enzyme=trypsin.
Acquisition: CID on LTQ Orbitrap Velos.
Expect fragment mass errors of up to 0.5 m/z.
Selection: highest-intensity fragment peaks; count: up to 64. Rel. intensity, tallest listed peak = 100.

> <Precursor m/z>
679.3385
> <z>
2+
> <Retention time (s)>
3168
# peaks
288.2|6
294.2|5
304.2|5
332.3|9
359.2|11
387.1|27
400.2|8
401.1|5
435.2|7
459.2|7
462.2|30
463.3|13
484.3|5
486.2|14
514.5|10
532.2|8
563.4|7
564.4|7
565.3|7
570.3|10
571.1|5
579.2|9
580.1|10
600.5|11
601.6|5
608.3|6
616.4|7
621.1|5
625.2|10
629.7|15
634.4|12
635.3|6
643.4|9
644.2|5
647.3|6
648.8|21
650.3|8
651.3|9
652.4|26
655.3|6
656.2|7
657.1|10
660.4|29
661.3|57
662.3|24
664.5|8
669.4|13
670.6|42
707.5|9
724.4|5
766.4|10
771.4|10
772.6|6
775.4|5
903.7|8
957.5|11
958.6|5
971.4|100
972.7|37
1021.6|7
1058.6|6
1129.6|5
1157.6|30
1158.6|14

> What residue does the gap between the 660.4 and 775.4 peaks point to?
That is a gap of 115.0, so it matches aspartate (D) (residue mass 115.0).

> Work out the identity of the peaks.
400.2	y4
660.4	y6 +EM
775.4	y7 +D
971.4	y9 +PV
486.2	y9++
1157.6	y11 +GE
579.2	y11++
387.1	b4
484.3	b5 +P
643.4	y6-NH3
565.3	b6-H2O
359.2	a4
670.6	prec-H2O++
1158.6	y11 13C

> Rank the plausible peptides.
VTGEPVDEMGPVK [99%]